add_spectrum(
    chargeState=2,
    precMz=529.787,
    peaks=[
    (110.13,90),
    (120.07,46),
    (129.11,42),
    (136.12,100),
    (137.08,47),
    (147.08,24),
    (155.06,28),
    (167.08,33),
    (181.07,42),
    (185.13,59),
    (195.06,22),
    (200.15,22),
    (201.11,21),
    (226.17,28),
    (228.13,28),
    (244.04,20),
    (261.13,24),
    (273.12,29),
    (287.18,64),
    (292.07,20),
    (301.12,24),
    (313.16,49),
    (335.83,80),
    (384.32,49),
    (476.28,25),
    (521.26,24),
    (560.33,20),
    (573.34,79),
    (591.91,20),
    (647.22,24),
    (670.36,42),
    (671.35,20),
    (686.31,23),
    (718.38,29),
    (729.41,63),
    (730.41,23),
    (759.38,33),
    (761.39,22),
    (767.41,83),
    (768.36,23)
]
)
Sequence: YQPPPPPPR(+10.01) - 99%
Modifications: a heavy SILAC label on R9
Formula: C44[13C]6H73N9[15N]4O12
Species: Homo sapiens
Precursor neutral mass: 1057.559 Da
Stretches of unproven order: Y1-Q2
Annotation:
y7: 767.41
y6++: 335.83
y5: 573.34
y5++: 287.18
y1: 185.13
y7++: 384.32
y6: 670.36
y1-H2O: 167.08
b7-H2O: 759.38
y4: 476.28
y7 M+1: 768.36
y6 M+1: 671.35
b2: 292.07

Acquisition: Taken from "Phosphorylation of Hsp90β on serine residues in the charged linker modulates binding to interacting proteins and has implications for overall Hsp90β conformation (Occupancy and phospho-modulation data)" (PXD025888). The origin of the sample is Homo sapiens. Analysis was carried out on Orbitrap Fusion. Fragments were measured at unit resolution, so match them within 0.5 m/z.